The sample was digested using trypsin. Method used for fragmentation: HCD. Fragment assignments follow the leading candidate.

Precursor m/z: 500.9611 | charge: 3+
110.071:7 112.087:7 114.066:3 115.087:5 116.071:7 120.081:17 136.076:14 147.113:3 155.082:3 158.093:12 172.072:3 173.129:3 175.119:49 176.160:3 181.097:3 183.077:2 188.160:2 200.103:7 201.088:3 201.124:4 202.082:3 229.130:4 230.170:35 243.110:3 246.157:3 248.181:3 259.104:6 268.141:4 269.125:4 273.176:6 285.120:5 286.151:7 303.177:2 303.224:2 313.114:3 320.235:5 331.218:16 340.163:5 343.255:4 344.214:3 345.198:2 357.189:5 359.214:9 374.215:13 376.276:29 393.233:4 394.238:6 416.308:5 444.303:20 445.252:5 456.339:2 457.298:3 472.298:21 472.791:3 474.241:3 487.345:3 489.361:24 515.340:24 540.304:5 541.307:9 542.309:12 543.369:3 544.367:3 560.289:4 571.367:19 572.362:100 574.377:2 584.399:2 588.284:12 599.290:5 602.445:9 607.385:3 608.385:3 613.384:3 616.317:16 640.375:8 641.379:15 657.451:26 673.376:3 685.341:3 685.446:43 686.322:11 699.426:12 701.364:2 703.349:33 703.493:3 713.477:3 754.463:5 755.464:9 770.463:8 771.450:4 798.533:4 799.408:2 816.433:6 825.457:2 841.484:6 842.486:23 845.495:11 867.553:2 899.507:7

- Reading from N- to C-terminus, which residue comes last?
  R = arginine.

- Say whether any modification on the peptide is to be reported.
  Affirmative: a TMT 6/10/11-plex tag on the N-terminus.

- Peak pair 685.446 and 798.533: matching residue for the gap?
  Gap: 113.087 | Match: leucine or isoleucine (L/I) | Residue mass: 113.084

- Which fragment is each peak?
  - b4, 572.36
- y1, 175.12
- b5, 685.45
- cleaved tag, 230.17
- y7, 703.35
- a5, 657.45
- b3, 515.34
- b2, 444.30
- b1, 331.22
- y6, 616.32
- y3, 374.22
- y1-NH3, 158.09
- y7-NH3, 686.32
- y2-NH3, 286.15
- AQ internal, 200.10
- imm(R-NH3), 112.09
- y8, 816.43
- SNG internal, 259.10
- y6-NH3, 599.29
- y4, 445.25
- a2, 416.31
- y3-NH3, 357.19
- b6, 798.53
- LS internal, 201.12
- a4, 544.37
- NG internal, 172.07
- SN internal, 202.08
- LS-CO internal, 173.13
- y7-H2O, 685.34
- a3, 487.35
- NGA internal, 243.11
- a1, 303.22
- b7-H2O, 867.55
- y2, 303.18
- y8-NH3, 799.41

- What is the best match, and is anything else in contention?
  [TMT6plex]-TIAGLLSNGAAQR
How sure: almost certain